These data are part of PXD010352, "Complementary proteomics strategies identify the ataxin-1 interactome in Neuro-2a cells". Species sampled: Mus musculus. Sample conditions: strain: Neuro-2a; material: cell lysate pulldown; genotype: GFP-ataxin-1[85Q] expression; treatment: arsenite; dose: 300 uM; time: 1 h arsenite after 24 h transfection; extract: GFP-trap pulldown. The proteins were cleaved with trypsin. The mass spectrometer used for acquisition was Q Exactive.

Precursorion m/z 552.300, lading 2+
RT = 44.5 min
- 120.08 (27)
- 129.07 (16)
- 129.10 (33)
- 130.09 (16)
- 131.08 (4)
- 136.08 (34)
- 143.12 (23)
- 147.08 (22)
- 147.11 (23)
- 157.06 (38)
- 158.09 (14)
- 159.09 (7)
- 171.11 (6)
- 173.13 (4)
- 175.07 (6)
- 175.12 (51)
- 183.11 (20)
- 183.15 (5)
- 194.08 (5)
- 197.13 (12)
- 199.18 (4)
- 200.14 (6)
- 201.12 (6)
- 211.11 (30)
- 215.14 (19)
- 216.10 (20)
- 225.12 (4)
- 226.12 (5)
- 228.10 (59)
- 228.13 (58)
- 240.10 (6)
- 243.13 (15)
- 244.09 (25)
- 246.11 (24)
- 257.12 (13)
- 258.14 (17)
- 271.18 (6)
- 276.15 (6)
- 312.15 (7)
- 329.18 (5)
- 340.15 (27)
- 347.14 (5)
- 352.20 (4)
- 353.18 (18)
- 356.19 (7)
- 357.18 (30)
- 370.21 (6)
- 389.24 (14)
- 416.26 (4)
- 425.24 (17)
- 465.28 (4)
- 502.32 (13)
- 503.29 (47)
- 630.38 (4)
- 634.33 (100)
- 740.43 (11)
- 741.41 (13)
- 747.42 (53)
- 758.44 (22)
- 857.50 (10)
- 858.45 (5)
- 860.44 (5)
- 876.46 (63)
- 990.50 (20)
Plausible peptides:
1. LNELMSQIR	0.99
Chemical formula: C46H82N14O15S
Theoretical neutral mass: 1102.5805 Da
Intensity explained: 50%
Backbone bonds with an ion: 7 of 8
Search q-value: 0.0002
From protein: Nuclear pore complex protein Nup54 (Nup54, Q8BTS4)
Protein positions: 434-442
Taxon: Mus musculus
Neutral mass: 1102.585 Da
Stretches of unproven order: Q7-I8
Assigned peaks:
m/z 158.09: y1-17
m/z 175.12: y1
m/z 200.14: a2
m/z 211.11: b2-17
m/z 215.14: internal-EL-28
m/z 216.10: internal-SQ
m/z 225.12: internal-EL-18
m/z 228.13: b2
m/z 243.13: internal-EL
m/z 244.09: internal-NE
m/z 271.18: y2-17
m/z 329.18: a3
m/z 340.15: b3-17
m/z 347.14: internal-MSQ
m/z 357.18: b3
m/z 416.26: y3
m/z 503.29: y4
m/z 634.33: y5
m/z 747.42: y6
m/z 858.45: y7-18
m/z 876.46: y7
m/z 990.50: y8